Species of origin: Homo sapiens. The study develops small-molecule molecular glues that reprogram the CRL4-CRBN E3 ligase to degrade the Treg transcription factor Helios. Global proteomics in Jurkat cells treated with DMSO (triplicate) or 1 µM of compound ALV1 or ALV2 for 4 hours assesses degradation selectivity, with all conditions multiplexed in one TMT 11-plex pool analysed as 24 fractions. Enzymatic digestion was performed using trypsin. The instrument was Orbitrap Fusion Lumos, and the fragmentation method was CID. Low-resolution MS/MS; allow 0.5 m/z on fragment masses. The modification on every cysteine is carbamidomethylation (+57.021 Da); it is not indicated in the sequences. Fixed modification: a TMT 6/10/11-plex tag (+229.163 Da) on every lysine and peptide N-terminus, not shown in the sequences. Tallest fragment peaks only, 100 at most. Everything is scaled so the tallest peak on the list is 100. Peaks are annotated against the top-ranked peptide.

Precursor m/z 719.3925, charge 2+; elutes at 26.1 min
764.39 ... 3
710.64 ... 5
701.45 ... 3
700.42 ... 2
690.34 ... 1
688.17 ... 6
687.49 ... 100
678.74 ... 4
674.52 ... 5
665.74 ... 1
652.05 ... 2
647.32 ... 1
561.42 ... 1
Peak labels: 674.52 y4; 764.39 b5; 710.64 precursor-H2O²⁺
First choice: TGM(ox)NDLNAK - 90%
Monoisotopic mass: 1436.7699 Da; Precursor mass error: +0.4 ppm; Share of listed intensity explained: 10%; From protein: Poly(ADP-ribose) glycohydrolase (PARG, Q86W56); Protein positions: 377-385; Taxon: Homo sapiens; Residues whose order the peaks leave open: T1-D5, L6-K9